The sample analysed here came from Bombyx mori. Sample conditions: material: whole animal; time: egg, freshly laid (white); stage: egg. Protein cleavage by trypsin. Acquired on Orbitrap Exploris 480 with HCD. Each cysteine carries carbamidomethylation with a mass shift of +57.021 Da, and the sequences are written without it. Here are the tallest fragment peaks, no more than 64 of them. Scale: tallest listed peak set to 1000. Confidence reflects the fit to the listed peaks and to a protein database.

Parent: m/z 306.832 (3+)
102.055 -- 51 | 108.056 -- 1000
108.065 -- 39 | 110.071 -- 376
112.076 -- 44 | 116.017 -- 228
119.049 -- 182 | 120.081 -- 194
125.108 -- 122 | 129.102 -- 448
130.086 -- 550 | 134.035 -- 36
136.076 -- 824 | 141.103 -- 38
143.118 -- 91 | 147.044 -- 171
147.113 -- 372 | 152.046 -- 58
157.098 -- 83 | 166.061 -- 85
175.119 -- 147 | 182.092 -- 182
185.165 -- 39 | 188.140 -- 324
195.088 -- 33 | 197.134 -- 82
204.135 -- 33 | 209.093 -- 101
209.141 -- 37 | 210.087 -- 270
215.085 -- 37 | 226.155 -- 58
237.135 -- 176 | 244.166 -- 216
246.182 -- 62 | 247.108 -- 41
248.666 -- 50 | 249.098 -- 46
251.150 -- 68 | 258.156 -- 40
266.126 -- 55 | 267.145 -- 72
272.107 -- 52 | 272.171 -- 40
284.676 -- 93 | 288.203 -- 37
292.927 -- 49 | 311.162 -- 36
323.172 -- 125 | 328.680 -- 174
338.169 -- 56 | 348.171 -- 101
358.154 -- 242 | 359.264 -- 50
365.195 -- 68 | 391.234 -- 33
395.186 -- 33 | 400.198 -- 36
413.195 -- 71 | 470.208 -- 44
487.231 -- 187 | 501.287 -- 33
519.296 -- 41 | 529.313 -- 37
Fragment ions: 147.113 -> y1 +K; 244.166 -> y2 +P; 391.234 -> y3 +F; 519.296 -> y4 +Q; 328.680 -> y5(2+) +H; 400.198 -> b3 +YVH; 338.169 -> b5(2+) +QF; 129.102 -> y1-H2O; 130.086 -> y1-NH3; 226.155 -> y2-H2O; 365.195 -> VHQ internal; 413.195 -> HQF internal; 110.071 -> immonium H; 120.081 -> immonium F; 136.076 -> immonium Y
Sequences that fit:
#1 YVHQFPK (very high, 99%)
Mods: none
Calculated monoisotopic mass: 917.4759 Da
Explained intensity: 40%
Bonds covered: 5 of 6
From protein: U5 small nuclear ribonucleoprotein 200 kDa helicase (A0A8R2R9V3)
Residues: 1182-1188
Precursor neutral mass: 917.474 Da